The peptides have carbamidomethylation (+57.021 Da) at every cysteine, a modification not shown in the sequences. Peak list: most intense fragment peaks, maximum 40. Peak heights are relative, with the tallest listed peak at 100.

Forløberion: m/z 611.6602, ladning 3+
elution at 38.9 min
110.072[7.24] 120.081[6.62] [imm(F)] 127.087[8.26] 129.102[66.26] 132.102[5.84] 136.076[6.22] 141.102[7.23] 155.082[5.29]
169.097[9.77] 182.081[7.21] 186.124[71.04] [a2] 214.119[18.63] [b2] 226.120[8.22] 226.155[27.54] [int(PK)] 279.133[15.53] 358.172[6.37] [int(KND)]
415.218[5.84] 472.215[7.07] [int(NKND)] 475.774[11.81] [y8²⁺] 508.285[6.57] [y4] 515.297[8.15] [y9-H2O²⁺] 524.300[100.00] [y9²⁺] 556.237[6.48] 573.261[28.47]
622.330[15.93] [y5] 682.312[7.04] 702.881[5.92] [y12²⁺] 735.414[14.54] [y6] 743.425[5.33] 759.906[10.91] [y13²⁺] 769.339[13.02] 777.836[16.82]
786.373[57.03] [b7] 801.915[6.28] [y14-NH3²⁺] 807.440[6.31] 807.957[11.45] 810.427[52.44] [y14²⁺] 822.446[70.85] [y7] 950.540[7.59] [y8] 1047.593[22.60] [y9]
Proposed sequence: NVTNKNDPKSINSRVF - 0.99
PTMs: none; Elemental formula: C78H129N25O26; Theoretical neutral mass: 1831.9541 Da; Precursor mass error: +2.6 ppm; Cleavages seen: 9 of 15; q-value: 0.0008; Observed mass: 1831.959 Da; Stretches of unproven order: N1-V2, K5-D7, S13-F16

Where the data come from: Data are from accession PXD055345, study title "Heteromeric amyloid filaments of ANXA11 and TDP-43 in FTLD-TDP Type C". The sample material stems from Homo sapiens. Conditions of this sample: material: prefrontal cortex, sarkosyl-insoluble filament extract; clinical group: FTLD-TDP type C; extract: sarkosyl-insoluble, chymotrypsin digest; fraction: 4. The enzyme used for digestion was chymotrypsin. Fragmentation: HCD; instrument: Q Exactive Plus.